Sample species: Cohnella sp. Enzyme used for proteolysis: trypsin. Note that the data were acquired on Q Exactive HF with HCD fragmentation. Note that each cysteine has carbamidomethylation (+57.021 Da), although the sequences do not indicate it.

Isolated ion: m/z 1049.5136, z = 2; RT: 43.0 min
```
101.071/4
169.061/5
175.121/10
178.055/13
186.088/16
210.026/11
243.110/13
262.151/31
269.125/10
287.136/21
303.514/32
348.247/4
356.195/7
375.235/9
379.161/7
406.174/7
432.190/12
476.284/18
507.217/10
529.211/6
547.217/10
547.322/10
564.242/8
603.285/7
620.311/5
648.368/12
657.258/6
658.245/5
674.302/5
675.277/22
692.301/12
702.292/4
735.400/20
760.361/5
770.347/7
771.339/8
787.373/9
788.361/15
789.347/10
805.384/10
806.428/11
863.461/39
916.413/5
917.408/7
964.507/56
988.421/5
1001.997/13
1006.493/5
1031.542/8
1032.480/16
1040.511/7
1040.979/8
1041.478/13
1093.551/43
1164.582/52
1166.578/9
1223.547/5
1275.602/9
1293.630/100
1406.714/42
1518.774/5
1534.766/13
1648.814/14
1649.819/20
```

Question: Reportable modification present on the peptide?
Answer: No, there is none to report.

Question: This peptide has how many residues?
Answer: Residue count: 20.

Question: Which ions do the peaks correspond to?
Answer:
m/z 175.121: y_1 +R
m/z 262.151: y_2 +S
m/z 375.235: y_3 +I
m/z 476.284: y_4 +T
m/z 547.322: y_5 +A
m/z 648.368: y_6 +T
m/z 735.400: y_7 +S
m/z 863.461: y_9 +GA
m/z 964.507: y_10 +T
m/z 1093.551: y_11 +E
m/z 1164.582: y_12 +A
m/z 1293.630: y_13 +E
m/z 1406.714: y_14 +I
m/z 1534.766: y_15 +Q
m/z 1648.814: y_16 +N
m/z 186.088: b_2 +GQ
m/z 287.136: b_3 +T
m/z 564.242: b_5 +YN
m/z 692.301: b_6 +Q
m/z 805.384: b_7 +I
m/z 169.061: b_2-NH3
m/z 269.125: b_3-H2O
m/z 432.190: b_4-H2O
m/z 547.217: b_5-NH3
m/z 675.277: b_6-NH3
m/z 787.373: b_7-H2O
m/z 788.361: b_7-NH3
m/z 916.413: b_8-H2O
m/z 917.408: b_8-NH3
m/z 1040.511: precursor-H2O++
m/z 243.110: int(NQ)
m/z 356.195: int(NQI)
m/z 379.161: int(TYN)
m/z 406.174: int(YNQ)
m/z 507.217: int(QTYN)
m/z 101.071: immonium Q
m/z 1649.819: y_16 isotope

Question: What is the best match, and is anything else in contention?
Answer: GQTYNQIEAETGASTATISR (prob. 0.99)

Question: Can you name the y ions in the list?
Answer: y1, y2, y3, y4, y5, y6, y7, y9, y10, y11, y12, y13, y14, y15 and y16.